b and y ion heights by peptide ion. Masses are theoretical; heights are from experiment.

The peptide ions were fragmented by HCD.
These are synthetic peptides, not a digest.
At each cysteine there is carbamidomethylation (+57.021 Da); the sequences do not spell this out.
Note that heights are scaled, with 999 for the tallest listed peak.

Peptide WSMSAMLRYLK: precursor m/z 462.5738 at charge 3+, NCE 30
147.113 444 y_1
260.197 97 y_2
274.119 92 b_2
346.726 28 y_5++
412.247 137 y_6++
423.260 82 y_3
447.765 198 y_7++
491.281 759 y_8++
556.801 538 y_9++
579.361 200 y_4
600.317 959 y_10++
620.304 153 b_10++
692.445 429 y_5
823.486 467 y_6
894.523 381 y_7
981.555 999 y_8

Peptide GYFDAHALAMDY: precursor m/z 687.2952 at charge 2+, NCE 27
182.081 565 y_1
221.092 141 b_2
297.108 999 y_2
368.160 29 b_3
428.149 124 y_3
473.725 15 b_9++
483.187 14 b_4
499.186 46 y_4
539.245 7 b_10++
554.225 14 b_5
596.758 28 b_11++
612.270 9 y_5
683.307 9 y_6
691.283 127 b_6
762.321 336 b_7
820.366 30 y_7
875.405 451 b_8
891.403 36 y_8
946.442 789 b_9
1006.430 97 y_9
1077.482 450 b_10
1153.498 141 y_10
1192.509 349 b_11

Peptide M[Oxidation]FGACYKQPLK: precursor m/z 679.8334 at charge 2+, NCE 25
147.113 332 y_1
260.197 69 y_2
295.111 439 b_2
352.133 244 b_3
357.250 999 y_3
423.170 192 b_4
468.752 34 y_7++
485.308 198 y_4
501.712 63 b_8++
504.271 37 y_8++
532.781 368 y_9++
550.239 145 b_9++
583.200 87 b_5
606.316 184 y_10++
606.781 93 b_10++
613.403 177 y_5
746.264 78 b_6
776.466 215 y_6
874.359 124 b_7
936.497 348 y_7
1002.417 427 b_8
1007.534 190 y_8
1064.556 645 y_9
1099.470 9 b_9
1211.624 96 y_10
1212.554 160 b_10

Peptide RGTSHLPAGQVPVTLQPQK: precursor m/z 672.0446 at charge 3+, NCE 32
147.113 42 y_1
270.138 125 b_5++
275.171 15 y_2
326.680 156 b_6++
372.224 415 y_3
375.206 68 b_7++
402.210 23 b_4
410.725 120 b_8++
439.236 126 b_9++
455.771 213 y_8++
500.283 43 y_4
503.265 999 b_10++
505.306 17 y_9++
539.268 166 b_5
552.799 320 b_11++
601.325 12 b_12++
613.367 35 y_5
650.860 23 b_13++
652.353 574 b_6
681.891 69 y_13++
701.383 24 b_14++
714.414 151 y_6
813.483 46 y_7
820.442 14 b_8
821.955 15 b_16++
877.464 57 b_9
910.536 695 y_8
1005.522 80 b_10
1009.604 49 y_9
1104.591 120 b_11
1137.663 8 y_10
1194.684 32 y_11
1265.721 17 y_12
1362.774 32 y_13

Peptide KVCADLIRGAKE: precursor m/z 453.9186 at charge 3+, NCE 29
148.060 488 y_1
228.171 86 b_2
276.155 71 y_2
388.201 26 b_3
393.745 284 y_7++
404.214 47 y_4
451.259 38 y_8++
459.238 17 b_4
478.771 34 b_8++
486.777 97 y_9++
507.282 22 b_9++
542.800 215 b_10++
560.315 78 y_5
566.793 999 y_10++
574.265 176 b_5
606.848 489 b_11++
616.327 639 y_11++
673.399 77 y_6
687.349 60 b_6
786.483 66 y_7
901.510 135 y_8
972.547 120 y_9
1084.593 42 b_10
1132.578 20 y_10

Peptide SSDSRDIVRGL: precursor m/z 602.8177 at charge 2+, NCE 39
132.102 43 y_1
175.071 110 b_2
189.123 72 y_2
290.098 42 b_3
324.633 10 b_6++
345.224 73 y_3
377.130 12 b_4
381.175 5 b_7++
414.756 20 y_7++
444.293 146 y_4
458.272 999 y_8++
508.760 97 b_9++
515.786 34 y_9++
533.231 30 b_5
537.270 58 b_10++
557.377 185 y_5
648.258 159 b_6
672.404 193 y_6
761.342 99 b_7
860.411 78 b_8

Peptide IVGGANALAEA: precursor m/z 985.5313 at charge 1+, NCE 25
213.160 19 b_2
219.098 18 y_2
290.135 20 y_3
327.203 23 b_4
398.240 101 b_5
403.219 42 y_4
474.256 30 y_5
512.283 181 b_6
583.320 999 b_7
588.299 77 y_6
659.336 15 y_7
696.404 691 b_8
716.357 21 y_8
767.441 510 b_9
773.379 218 y_9
872.447 32 y_10
896.484 488 b_10

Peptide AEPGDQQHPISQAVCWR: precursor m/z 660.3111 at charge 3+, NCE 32
175.119 94 y_1
201.087 345 b_2
298.140 76 b_3
521.229 149 y_3
558.785 247 y_9++
620.297 122 y_4
691.334 213 y_5
691.343 213 y_11++
812.886 122 y_13++
819.393 108 y_6
841.397 364 y_14++
889.923 999 y_15++
906.425 639 y_7
1019.509 106 y_8
1116.562 603 y_9
1253.621 95 y_10

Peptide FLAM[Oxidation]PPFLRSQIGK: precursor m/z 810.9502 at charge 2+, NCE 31
147.113 61 y_1
204.134 122 y_2
261.160 238 b_2
317.218 49 y_3
332.197 439 b_3
479.232 178 b_4
523.311 67 y_9++
532.309 15 y_5
571.838 556 y_10++
576.285 12 b_5
645.355 129 y_11++
652.845 23 b_11++
680.874 134 y_12++
688.410 38 y_6
737.416 52 y_13++
948.562 20 y_8
1045.615 165 y_9
1142.668 999 y_10
1289.703 45 y_11
1304.682 26 b_11
1360.741 49 y_12
1417.766 27 b_12
1474.787 23 b_13

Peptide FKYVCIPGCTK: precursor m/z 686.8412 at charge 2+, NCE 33
147.113 36 y_1
248.160 33 y_2
276.171 250 b_2
408.191 40 y_3
439.234 183 b_3
465.213 42 y_4
538.302 45 b_4
562.265 999 y_5
563.265 183 b_9++
613.307 97 y_10++
675.349 111 y_6
698.333 19 b_5
811.417 45 b_6
835.380 211 y_7
908.470 4 b_7
934.448 198 y_8
965.491 4 b_8
1097.512 293 y_9
1125.522 3 b_9
1225.607 3 y_10
1226.570 5 b_10

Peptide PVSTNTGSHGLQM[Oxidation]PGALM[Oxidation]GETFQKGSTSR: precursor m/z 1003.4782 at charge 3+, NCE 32
175.119 502 y_1
197.128 685 b_2
262.151 99 y_2
284.160 454 b_3
363.199 95 y_3
382.206 85 y_7++
450.231 196 y_4
469.720 112 b_10++
499.251 135 b_5
506.265 228 y_9++
507.252 860 y_5
590.291 434 b_12++
599.297 218 y_11++
600.299 120 b_6
635.347 449 y_6
663.809 325 b_13++
672.814 266 y_12++
729.356 365 y_13++
740.846 124 b_15++
744.352 233 b_8
763.406 624 y_7
764.875 94 y_14++
776.365 220 b_16++
793.386 124 y_15++
832.907 75 b_17++
841.912 866 y_16++
881.411 312 b_9
906.424 106 b_18++
910.474 496 y_8
938.433 426 b_10
1011.522 668 y_9
1051.517 302 b_11
1064.512 145 y_20++
1133.041 163 y_21++
1140.564 154 y_10
1179.575 549 b_12
1197.586 999 y_11
1323.618 88 b_26++
1326.611 459 b_13
1344.621 391 y_12
1457.705 231 y_13
1528.742 92 y_14
1682.817 210 y_16